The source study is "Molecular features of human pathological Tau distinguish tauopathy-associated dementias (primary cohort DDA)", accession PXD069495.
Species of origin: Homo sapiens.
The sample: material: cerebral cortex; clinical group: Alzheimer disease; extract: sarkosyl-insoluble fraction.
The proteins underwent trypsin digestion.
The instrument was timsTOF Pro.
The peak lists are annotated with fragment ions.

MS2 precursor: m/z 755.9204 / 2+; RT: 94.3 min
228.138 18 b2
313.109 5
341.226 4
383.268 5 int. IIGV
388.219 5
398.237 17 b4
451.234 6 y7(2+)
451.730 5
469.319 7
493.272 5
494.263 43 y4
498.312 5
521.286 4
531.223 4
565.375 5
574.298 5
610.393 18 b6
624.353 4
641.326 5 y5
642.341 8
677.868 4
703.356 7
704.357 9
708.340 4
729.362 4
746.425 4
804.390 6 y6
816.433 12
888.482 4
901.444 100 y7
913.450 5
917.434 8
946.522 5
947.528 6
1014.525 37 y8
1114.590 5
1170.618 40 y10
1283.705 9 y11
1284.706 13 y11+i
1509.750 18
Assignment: NIIGVIPYFPYSK - secure, 99%
PTMs: none; Chemical formula: C75H111N15O18; Error: +2.0 ppm; Matched intensity: 66%; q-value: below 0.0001; From protein: Phosphoribosyl pyrophosphate synthase-associated protein 1 (PRPSAP1, Q14558); Position in protein: 91-103; Measured neutral mass: 1509.826 Da